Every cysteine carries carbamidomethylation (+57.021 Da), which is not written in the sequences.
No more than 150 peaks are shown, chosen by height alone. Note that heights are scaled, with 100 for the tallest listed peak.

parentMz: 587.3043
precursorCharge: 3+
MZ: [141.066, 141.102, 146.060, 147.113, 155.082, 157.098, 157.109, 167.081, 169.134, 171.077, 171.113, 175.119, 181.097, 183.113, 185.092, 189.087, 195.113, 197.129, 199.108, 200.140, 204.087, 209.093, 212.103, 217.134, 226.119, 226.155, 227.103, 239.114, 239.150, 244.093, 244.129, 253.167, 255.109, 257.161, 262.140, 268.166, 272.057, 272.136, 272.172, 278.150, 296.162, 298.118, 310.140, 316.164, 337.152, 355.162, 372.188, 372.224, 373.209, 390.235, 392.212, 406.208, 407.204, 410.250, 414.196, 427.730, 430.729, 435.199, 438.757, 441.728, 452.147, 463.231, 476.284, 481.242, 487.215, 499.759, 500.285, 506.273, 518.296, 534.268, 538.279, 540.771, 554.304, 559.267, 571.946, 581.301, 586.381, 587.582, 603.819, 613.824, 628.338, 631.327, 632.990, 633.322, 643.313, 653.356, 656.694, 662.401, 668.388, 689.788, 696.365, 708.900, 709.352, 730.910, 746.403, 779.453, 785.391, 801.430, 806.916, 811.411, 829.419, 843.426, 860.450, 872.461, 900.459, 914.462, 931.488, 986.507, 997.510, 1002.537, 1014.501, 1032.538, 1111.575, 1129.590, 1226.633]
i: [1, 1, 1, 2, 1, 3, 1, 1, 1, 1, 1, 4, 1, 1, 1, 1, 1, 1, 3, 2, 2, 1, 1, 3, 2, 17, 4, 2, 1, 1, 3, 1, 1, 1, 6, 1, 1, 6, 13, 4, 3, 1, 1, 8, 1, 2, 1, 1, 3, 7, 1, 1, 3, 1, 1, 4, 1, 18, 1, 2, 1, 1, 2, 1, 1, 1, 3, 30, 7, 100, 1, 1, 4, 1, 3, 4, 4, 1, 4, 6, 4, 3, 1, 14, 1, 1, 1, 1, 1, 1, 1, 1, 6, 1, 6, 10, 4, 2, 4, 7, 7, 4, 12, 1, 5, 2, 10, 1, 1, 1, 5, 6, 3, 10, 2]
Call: RDYVPPTANLDQKDK (99%)
Chemical formula: C76H122N22O26; Calculated monoisotopic mass: 1758.8901 Da; Share of listed intensity explained: 70%; Bonds covered: 13 of 14; Protein: Staphylococcal nuclease domain-containing protein 1 (Snd1, Q78PY7); Location: 327-341; Taxon: Mus musculus; Order not fixed by the main ion series: R1-D2
Peak labels:
147.11: y1
169.13: internal VP-28
171.11: internal PT-28
181.10: internal PT-18
195.11: internal PP
197.13: internal VP
199.11: internal PT
244.09: internal DQ
244.13: y2-18
255.11: b2-17
257.16: internal QK
262.14: y2
272.14: b2
278.15: internal PPT-18
296.16: internal PPT
316.16: b5^2+
372.19: internal DQK
372.22: y3-18
373.21: y3-17
390.24: y3
406.21: b7-18^2+
407.20: a3
414.20: internal ANLD
430.73: y7^2+
435.20: b3
441.73: b8-18^2+
481.24: internal PPTAN
487.22: internal DQKD
500.29: y4-18
506.27: a4
518.30: y4
534.27: b4
581.30: parent-18^3+
613.82: y11^2+
631.33: b5
633.32: y5
746.40: y6
801.43: a7
811.41: b7-18
829.42: b7
843.43: y7-17
860.45: y7
872.46: a8
900.46: b8
914.46: y8-17
931.49: y8
986.51: a9
1014.50: b9
1032.54: y9
1111.58: y10-18
1129.59: y10
1226.63: y11

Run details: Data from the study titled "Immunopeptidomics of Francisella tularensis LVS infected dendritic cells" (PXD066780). The analysis was done without digesting the sample with a protease. Instrument = Q Exactive.